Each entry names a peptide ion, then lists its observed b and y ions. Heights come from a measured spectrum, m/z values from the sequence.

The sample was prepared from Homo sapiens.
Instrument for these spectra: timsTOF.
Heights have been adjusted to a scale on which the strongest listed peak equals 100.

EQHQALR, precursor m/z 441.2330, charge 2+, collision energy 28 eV
288.2030 67 [y2]
359.2401 100 [y3]
395.1674 70 [b3]
487.2987 66 [y4]
624.3576 77 [y5]
752.4162 35 [y6]

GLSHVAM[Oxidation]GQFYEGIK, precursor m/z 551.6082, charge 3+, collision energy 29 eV
260.1969 100 [y2]
446.2609 53 [y4]
522.7502 45 [b10++]
604.2819 55 [b11++]
609.3243 75 [y5]
697.3139 50 [b13++]
698.3399 28 [y12++]
756.3926 40 [y6]
798.3979 27 [y14++]

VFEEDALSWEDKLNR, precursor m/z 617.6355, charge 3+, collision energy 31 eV
376.1867 62 [b3]
402.2459 75 [y3]
524.2645 59 [y8++]
530.3409 30 [y4]
580.8066 93 [y9++]
616.3251 81 [y10++]
620.2562 23 [b5]
645.3679 38 [y5]
673.8386 77 [y11++]
691.2933 40 [b6]
738.3599 66 [y12++]
774.4105 45 [y6]
802.8812 94 [y13++]
804.3774 43 [b7]
876.4154 100 [y14++]
960.4897 21 [y7]
1047.5217 34 [y8]
1160.6058 43 [y9]
1231.6429 50 [y10]

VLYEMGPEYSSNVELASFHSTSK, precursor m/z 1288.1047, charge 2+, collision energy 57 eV
422.2245 76 [y4]
505.2657 100 [b4]
559.2834 44 [y5]
693.3276 12 [b6]
793.3839 42 [y7]
864.4210 87 [y8]
1082.4863 23 [b9]
1319.6591 8 [y12]
1493.7230 23 [y14]

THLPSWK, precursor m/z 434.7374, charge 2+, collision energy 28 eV
239.1139 57 [b2]
333.1921 33 [y2]
352.1979 62 [b3]
420.2242 64 [y3]
517.2769 100 [y4]
630.3610 54 [y5]

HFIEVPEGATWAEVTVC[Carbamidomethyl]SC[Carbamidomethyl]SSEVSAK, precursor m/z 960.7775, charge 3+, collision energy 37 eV
305.1819 63 [y3]
398.2187 43 [b3]
404.2504 56 [y4]
557.7288 100 [y10++]
626.3297 89 [b5]
707.3570 45 [y7]
734.3488 55 [b13++]
783.8830 83 [b14++]
807.3609 25 [y15++]
867.3876 19 [y8]
954.4197 20 [y9]
1114.4503 42 [y10]
1213.5188 38 [y11]
1332.0913 62 [b24++]

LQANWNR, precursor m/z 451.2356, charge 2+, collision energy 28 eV
242.1499 50 [b2]
289.1619 45 [y2]
475.2412 65 [y3]
589.2841 20 [y4]
660.3212 100 [y5]
788.3798 42 [y6]